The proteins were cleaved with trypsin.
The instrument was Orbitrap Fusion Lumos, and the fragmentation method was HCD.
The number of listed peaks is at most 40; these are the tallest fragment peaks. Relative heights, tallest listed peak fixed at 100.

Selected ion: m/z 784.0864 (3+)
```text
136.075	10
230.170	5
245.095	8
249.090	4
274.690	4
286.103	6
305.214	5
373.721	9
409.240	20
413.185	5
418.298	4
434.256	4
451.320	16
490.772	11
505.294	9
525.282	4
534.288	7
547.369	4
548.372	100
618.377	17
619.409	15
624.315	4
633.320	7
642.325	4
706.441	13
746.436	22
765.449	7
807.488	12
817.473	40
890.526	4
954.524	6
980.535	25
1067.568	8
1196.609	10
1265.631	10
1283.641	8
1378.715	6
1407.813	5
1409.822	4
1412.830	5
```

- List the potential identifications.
  (tmtpro)-EAIQAYSESLM(ox)TSAPK(tmtpro), 0.99

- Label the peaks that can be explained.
  136.08 (imm(Y)), 249.09 (int M(ox)T), 274.69 (y2²⁺), 305.21 (tag ion), 434.26 (b1), 451.32 (y1), 505.29 (b2), 548.37 (y2), 618.38 (b3), 619.41 (y3), 706.44 (y4), 746.44 (b4), 807.49 (y5), 817.47 (b5), 890.53 (y6-CH4SO), 954.52 (y6), 980.54 (b6), 1067.57 (b7), 1196.61 (b8), 1265.63 (b9-H2O), 1283.64 (b9), 1378.72 (b10-H2O)

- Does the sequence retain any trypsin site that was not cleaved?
  Count: 0.

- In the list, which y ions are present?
  y1, y2, y3, y4, y5 and y6.

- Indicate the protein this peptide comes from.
  Isoform 1 of Scavenger receptor class B member 1 (SCARB1, Q8WTV0-2), residues 485 to 500 (other genes whose proteins hold it: 2).